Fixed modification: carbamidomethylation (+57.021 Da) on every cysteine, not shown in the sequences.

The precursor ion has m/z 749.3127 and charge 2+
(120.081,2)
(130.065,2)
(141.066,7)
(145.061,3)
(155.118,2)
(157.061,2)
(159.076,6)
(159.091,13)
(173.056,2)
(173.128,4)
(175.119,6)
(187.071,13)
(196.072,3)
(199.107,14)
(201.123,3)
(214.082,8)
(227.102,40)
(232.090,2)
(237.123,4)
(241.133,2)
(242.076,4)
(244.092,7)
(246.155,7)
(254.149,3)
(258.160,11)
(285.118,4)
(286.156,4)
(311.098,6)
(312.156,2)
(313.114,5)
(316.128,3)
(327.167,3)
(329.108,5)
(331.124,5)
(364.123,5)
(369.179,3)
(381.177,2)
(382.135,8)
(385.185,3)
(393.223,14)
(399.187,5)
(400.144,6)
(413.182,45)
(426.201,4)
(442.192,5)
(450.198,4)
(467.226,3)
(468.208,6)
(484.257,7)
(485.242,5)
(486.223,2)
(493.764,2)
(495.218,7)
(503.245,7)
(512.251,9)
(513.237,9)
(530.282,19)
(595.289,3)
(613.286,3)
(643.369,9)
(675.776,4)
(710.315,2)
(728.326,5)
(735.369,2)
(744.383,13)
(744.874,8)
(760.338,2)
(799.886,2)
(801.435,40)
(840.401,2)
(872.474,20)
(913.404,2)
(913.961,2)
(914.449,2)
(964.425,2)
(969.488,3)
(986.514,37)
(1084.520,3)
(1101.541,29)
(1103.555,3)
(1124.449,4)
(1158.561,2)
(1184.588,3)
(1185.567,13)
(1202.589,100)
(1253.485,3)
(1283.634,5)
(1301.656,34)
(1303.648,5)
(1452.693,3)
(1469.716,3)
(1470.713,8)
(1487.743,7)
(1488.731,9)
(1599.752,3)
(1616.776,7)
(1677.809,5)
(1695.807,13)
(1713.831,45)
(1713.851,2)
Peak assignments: 760.338: y6 | 964.425: y8 | 1124.449: y9 | 1253.485: y10 | 675.776: y11++ | 120.081: imm(F)
Matches:
#1 FPECGFFGMYDK 0.90
Modified residues: only the fixed ones | Matched intensity: 2% | Backbone bonds with an ion: 5 of 11 | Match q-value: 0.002 | Observed mass: 1496.611 Da

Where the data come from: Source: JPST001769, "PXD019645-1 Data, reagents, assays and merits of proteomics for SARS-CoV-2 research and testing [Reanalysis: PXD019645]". Proteins were subjected to digestion with trypsin. Spectrometer: Orbitrap Fusion Lumos.